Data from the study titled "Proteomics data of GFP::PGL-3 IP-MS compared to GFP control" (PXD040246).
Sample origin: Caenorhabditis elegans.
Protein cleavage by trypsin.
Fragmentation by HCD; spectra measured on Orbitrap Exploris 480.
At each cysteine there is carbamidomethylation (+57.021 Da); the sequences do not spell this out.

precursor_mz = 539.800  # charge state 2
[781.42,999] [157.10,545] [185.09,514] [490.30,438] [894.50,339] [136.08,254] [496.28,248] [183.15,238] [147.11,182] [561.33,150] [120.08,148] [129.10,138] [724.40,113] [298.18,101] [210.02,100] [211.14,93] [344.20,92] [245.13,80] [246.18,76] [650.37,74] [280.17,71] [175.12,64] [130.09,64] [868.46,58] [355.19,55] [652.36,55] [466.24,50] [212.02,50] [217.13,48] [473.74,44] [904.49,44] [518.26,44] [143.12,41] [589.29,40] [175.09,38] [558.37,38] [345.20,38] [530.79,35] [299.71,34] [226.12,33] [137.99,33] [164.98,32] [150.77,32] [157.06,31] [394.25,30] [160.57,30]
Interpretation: SPIGYAPFVK (very high)
PTMs: none
Elemental formula: C53H79N11O13
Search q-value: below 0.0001
Observed mass: 1077.585 Da
Order taken from the database: P7-F8
Assigned peaks: 781.42: y7; 157.10: a2; 185.09: b2; 490.30: y4; 894.50: y8; 136.08: imm. Y; 496.28: y9++; 183.15: int(PI-CO); 147.11: y1; 561.33: y5; 120.08: imm. F; 129.10: y1-H2O; 724.40: y6; 298.18: b3; 211.14: int(PI); 344.20: int(PFV); 245.13: int(PF); 246.18: y2; 280.17: b3-H2O; 130.09: y1-NH3; 355.19: b4; 518.26: b5; 589.29: b6; 530.79: precursor-H2O++